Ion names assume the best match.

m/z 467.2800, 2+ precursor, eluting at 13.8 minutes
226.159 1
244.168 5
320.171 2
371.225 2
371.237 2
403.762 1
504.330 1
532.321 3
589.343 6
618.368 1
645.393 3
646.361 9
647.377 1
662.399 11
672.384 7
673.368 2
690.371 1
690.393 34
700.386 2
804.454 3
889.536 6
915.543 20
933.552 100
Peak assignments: 244.168 is y2 | 320.171 is b2 | 371.225 is int(LVGT) | 504.330 is a4 | 532.321 is b4 | 589.343 is b5 | 662.399 is a6 | 672.384 is b6-H2O | 673.368 is b6-NH3 | 690.393 is b6 | 933.552 is precursor
Best candidate: YRLVGTPK [99%]
Mods: none | Precursor mass error: +1.2 ppm | Bonds covered: 4 of 7 | Precursor neutral mass: 932.545 Da

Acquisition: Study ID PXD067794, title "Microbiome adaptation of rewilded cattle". Sample: Bos taurus. Conditions of this sample: material: feces; setting: rewilded free-ranging herd, forest and coastal foraging; extract: microbial cell protein, in-gel tryptic digest. Peptides were generated by digestion with trypsin. Measurements were performed with timsTOF Pro as the instrument.